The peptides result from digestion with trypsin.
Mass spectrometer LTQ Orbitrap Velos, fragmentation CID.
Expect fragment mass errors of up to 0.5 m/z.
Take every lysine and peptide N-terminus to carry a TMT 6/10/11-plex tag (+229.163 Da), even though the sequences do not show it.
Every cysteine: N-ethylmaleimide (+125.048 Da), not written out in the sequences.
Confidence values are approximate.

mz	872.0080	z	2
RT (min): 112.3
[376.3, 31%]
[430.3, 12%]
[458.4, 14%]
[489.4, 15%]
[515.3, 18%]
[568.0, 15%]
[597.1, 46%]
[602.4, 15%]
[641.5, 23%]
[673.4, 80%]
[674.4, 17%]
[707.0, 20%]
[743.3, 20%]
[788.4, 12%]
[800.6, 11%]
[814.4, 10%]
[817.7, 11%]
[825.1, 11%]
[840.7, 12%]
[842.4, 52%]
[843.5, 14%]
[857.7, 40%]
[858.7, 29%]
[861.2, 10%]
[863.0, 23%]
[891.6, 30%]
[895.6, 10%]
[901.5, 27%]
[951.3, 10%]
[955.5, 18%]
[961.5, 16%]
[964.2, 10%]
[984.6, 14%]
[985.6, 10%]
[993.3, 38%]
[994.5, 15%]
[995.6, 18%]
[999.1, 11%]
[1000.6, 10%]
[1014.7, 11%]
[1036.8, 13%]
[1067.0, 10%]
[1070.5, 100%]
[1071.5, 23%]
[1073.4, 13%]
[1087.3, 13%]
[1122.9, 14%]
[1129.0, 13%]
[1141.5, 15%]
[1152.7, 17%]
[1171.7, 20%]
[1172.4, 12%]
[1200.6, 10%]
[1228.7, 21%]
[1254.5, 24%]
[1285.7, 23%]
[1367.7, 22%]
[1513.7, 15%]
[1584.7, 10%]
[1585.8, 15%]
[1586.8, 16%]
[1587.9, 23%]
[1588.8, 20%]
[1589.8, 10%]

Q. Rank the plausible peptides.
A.
1. CGPMVLDALIK (0.99)

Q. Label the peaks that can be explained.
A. y1 (376.3) | y2 (489.4) | y3 (602.4) | y4 (673.4) | y5 (788.4) | y6 (901.5) | y7 (1000.6) | y9 (1228.7) | y10 (1285.7) | b2 (515.3) | b4 (743.3) | b5 (842.4) | b6 (955.5) | b7 (1070.5) | b8 (1141.5) | b9 (1254.5) | b10 (1367.7) | a1 (430.3) | precursor-H2O(2+) (863.0) | y4 13C (674.4) | b5 13C (843.5) | b7 13C (1071.5)

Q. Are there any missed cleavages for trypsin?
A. It has none.

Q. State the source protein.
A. Succinate dehydrogenase [ubiquinone] iron-sulfur subunit, mitochondrial (Sdhb, Q9CQA3), residues 70 to 80.

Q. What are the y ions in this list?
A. y1, y2, y3, y4, y5, y6, y7, y9 and y10.